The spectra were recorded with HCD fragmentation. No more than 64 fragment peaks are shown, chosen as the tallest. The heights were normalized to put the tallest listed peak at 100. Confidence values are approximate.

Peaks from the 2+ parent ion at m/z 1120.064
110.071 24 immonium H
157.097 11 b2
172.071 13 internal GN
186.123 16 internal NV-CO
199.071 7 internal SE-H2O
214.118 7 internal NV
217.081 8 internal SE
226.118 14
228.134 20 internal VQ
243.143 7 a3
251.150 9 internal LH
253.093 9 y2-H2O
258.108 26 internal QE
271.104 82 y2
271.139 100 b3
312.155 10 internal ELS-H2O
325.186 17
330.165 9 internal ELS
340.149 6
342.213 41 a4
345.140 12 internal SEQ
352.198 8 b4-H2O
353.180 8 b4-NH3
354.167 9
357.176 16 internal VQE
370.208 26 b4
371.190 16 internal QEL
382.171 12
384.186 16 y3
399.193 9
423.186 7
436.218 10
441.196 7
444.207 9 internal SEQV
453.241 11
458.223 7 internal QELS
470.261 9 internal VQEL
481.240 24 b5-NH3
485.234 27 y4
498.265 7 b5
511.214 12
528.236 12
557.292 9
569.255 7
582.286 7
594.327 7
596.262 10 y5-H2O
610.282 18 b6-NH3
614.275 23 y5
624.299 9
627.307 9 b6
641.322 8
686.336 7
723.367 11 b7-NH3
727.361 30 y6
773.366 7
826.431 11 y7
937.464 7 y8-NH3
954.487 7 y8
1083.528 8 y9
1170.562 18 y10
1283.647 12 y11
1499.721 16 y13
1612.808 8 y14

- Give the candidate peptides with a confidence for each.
  VGNVQELSELSEQVLETLHD (prob. 99%)

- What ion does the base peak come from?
  m/z 271.139: b3, the first 3 residues (VGN), charge 1+.

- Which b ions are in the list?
  b2, b3, b4, b5 and b6.

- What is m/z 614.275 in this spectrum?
  m/z 614.275 is identified as y5, representing the last 5 residues (ETLHD), charge 1+.

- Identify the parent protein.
  Collagen alpha-3(VI) chain (COL6A3, P12111), residues 1799 to 1818.